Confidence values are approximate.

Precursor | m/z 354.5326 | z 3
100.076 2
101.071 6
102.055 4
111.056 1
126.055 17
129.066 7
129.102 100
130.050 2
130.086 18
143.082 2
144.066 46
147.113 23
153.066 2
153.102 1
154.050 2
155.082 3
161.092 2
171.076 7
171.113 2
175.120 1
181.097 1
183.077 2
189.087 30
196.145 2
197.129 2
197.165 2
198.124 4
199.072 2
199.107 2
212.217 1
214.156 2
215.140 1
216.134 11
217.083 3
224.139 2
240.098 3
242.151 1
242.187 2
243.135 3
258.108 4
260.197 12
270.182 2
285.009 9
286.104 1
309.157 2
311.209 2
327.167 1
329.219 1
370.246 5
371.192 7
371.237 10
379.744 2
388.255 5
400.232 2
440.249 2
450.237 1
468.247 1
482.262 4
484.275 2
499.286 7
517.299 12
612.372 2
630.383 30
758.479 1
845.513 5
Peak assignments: immonium Q 101.071 | immonium E 102.055 | y_1-18 129.102 | y_1-17 130.086 | y_1 147.113 | a_2 189.087 | b_2-18 199.072 | b_2 217.083 | y_2-18 242.187 | y_2 260.197 | b_3-18 286.104 | int SKL-18 311.209 | int SKL 329.219 | y_3-18 370.246 | int LEQ 371.192 | y_6(2+) 379.744 | y_3 388.255 | int LEQI 484.275 | y_4-18 499.286 | y_4 517.299 | y_5-18 612.372 | y_5 630.383 | y_6 758.479 | y_7 845.513
Best hit: DTSKLEQIK (near certain, 99%)
Monoisotopic mass: 1060.5764 Da | Mass error: -0.4 ppm | Bonds covered: 7 of 8 | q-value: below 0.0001 | Protein's organism: Bacillus subtilis | Residues the ladder does not order: D1-T2

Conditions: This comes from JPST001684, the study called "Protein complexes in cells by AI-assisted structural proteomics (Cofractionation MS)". Species: Bacillus subtilis subsp. subtilis str. 168. Recorded for this sample: strain: 168. Enzyme used for proteolysis: trypsin. Instrument | Q Exactive.